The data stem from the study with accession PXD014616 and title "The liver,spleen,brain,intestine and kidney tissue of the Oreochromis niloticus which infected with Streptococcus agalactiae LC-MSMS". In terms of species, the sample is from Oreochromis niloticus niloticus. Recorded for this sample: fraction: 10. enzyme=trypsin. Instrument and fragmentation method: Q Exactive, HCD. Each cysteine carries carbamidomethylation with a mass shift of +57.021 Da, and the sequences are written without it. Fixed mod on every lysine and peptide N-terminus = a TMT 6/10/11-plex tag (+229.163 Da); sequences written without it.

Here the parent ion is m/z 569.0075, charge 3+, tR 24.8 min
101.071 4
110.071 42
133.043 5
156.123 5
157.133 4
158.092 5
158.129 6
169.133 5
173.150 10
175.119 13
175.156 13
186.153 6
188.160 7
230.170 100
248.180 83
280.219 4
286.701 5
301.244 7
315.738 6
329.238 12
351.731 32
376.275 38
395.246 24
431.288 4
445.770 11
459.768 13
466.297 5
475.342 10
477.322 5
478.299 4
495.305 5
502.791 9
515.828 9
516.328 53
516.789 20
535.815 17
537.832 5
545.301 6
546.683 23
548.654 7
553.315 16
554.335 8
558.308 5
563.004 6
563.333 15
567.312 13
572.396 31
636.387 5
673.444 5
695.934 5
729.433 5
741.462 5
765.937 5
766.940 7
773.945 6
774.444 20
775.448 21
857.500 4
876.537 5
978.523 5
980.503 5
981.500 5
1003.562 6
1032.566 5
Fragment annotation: 230.170 [intact tag], 286.701 [y(3) 2+], 351.731 [b(2) 2+], 376.275 [y(1)], 395.246 [b(3) 2+], 459.768 [b(4) 2+], 475.342 [y(2)], 516.789 [b(5) 2+], 558.308 [b(6)-H2O 2+], 563.004 [p-H2O 3+], 563.333 [p-NH3 3+], 567.312 [b(6) 2+], 572.396 [y(3)], 673.444 [y(4)], 1003.562 [y(7)], 1032.566 [b(5)]
Peptide candidates:
* KDSENTPVK 0.99
Modifications: only the fixed ones
Molecular formula: C66[13C]12H132N15[15N]3O23
Calculated mass: 1704.0026 Da
Matched intensity: 38%
Bond coverage: 7 of 8
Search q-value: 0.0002
Residues whose order the peaks leave open: K1-D2